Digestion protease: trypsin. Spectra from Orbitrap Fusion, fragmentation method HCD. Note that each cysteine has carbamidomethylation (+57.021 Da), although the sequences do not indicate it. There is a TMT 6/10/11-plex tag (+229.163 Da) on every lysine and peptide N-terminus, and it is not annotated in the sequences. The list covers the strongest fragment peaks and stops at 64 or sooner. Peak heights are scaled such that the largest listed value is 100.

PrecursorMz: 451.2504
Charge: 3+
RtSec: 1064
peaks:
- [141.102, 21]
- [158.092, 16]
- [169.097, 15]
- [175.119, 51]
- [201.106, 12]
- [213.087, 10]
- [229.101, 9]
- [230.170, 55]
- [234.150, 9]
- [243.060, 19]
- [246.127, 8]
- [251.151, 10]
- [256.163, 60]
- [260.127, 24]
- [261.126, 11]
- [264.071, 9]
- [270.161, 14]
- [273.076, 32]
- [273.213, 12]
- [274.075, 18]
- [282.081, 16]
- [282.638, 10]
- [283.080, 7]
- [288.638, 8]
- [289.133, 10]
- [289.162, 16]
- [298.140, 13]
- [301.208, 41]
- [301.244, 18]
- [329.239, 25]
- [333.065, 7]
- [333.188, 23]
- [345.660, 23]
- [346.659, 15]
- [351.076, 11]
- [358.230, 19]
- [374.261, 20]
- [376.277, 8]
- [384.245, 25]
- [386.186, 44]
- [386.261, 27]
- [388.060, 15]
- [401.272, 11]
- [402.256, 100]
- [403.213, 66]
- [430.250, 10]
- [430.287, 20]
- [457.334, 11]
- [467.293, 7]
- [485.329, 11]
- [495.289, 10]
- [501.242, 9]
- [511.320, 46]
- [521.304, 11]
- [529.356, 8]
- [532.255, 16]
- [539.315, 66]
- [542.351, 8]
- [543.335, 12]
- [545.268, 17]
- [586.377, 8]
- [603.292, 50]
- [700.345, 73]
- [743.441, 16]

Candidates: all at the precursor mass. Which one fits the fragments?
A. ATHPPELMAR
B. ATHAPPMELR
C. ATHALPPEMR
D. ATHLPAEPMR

D (ATHLPAEPMR). The b and y ions that match come to 5 for A, 5 for B, 6 for C and 9 for D.

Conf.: 0.99
What each peak is: y1 at 175.119, y3 at 403.213, y4 at 532.255, y5 at 603.292, y6 at 700.345, b1 at 301.208, b2 at 402.256, b3 at 539.315, b3(2+) at 270.161, y1-NH3 at 158.092, y2-NH3 at 289.133, y3-NH3 at 386.186, b2-H2O at 384.245, b3-H2O at 521.304, a1 at 273.213, a2 at 374.261, a3 at 511.320, internal PA-CO at 141.102, internal PA at 169.097, internal PM-CO at 201.106, internal PM at 229.101, internal HL at 251.151, internal PAE at 298.140, whole tag at 230.170